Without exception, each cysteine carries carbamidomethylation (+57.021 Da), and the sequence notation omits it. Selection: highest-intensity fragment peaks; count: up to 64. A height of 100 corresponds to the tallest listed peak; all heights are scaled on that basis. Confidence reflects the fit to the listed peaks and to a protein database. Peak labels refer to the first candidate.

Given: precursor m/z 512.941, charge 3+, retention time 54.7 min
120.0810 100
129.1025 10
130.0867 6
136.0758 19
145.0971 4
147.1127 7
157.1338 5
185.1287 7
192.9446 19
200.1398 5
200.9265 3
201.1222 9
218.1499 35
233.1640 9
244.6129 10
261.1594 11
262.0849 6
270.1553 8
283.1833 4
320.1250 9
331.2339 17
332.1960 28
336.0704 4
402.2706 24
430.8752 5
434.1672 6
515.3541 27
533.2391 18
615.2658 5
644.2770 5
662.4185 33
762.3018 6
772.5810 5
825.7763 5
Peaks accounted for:
147.1127: y1
218.1499: y2
331.2339: y3
402.2706: y4
515.3541: y5
662.4185: y6
320.1250: b3
434.1672: b4
533.2391: b5
762.3018: b7
129.1025: y1-H2O
130.0867: y1-NH3
200.1398: y2-H2O
201.1222: y2-NH3
145.0971: a2
157.1338: LA-CO internal
185.1287: LA internal
233.1640: LF-CO internal
261.1594: LF internal
262.0849: M[Oxidation]N internal
332.1960: FLA internal
120.0810: imm(F)
Sequence: TAM[Oxidation]NVNDLFLAIAK, confident, 99%
PTMs: oxidation on M3; Formula: C68H113N17O21S; Share of listed intensity explained: 80%; Bonds covered: 10 of 13; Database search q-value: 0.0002

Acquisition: Species listed for the study: Homo sapiens and Mus musculus. Conditions of this sample: material: cerebrospinal fluid extracellular vesicles; extract: phosphatidylserine affinity capture (MagCapture), in-gel digestion. Protein cleavage by trypsin. Setup: Q Exactive HF, HCD.